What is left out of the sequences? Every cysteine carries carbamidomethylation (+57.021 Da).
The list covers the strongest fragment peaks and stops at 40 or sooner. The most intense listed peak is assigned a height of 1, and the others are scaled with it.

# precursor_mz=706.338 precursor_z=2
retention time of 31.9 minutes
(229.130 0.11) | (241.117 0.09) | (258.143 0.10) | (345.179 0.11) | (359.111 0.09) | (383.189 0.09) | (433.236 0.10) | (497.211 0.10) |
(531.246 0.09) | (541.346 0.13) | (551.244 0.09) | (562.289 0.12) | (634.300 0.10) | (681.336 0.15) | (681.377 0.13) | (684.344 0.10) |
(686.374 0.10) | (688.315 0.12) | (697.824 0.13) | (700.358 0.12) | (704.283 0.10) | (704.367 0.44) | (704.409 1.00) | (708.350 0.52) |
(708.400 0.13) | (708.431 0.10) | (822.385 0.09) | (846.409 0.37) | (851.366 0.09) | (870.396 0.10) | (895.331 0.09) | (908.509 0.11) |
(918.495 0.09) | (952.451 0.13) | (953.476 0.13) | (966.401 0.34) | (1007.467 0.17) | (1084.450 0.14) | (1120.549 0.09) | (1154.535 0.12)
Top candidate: KEFGQTCDWIK (0.99)
Chemical formula: C63H94N16O19S | Calculated mass: 1410.6602 Da | Intensity explained: 17% | Backbone bonds with an ion: 5 of 10 | Observed mass: 1410.661 Da | Order not shown by the fragments: K1-E2, G4-Q5, T6-C7, W9-K11
Marked peaks: {"b8": 966.401, "y8": 1007.467, "parent-NH3++": 697.824, "y9": 1154.535, "b2": 258.143, "b7": 851.366, "y6": 822.385, "b2-NH3": 241.117}

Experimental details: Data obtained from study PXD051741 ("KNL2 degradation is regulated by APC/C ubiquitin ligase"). Origin (species): Arabidopsis thaliana. GS-tagged KNL2 was affinity-purified on IgG magnetic beads from PSB-D cell extracts, separated by SDS-PAGE, and the gel lanes were sliced and digested in-gel with trypsin. Peptides were run on a C18 nanoLC coupled to a maXis plus UHR-QTOF with DDA and CID. Sample conditions: extract: IgG bead affinity purification, in-gel tryptic digest. Enzymatic digestion was performed using trypsin. Data were collected on maXis.